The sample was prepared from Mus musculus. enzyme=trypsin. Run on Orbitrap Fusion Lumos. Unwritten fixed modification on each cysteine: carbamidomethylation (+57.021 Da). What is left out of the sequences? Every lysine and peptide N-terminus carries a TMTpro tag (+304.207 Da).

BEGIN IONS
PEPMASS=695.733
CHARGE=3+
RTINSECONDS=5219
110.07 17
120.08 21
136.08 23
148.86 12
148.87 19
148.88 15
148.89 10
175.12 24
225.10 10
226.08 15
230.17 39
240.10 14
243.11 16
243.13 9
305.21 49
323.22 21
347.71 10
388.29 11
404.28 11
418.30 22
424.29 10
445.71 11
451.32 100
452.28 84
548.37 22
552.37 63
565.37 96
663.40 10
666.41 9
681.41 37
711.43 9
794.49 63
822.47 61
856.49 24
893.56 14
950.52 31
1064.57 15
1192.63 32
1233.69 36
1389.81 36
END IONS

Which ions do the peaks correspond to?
{"immonium F": 120.08, "internal-QN": 243.11, "internal-LE": 243.13, "whole tag": 305.21, "a1": 424.29, "y1": 451.32, "b1": 452.28, "y2": 552.37, "b2": 565.37, "y3-H2O": 663.40, "a3": 666.41, "y3": 681.41, "y4": 794.49, "b4": 822.47, "y5": 893.56, "b5": 950.52, "b6": 1064.57, "b7": 1192.63}

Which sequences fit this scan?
{"FLEQQNQVLETK": "very strong, 99%"}

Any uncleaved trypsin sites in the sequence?
Count: 0.

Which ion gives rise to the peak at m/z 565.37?
What appears at m/z 565.37 is b2, namely the first 2 residues (FL), charge 1+.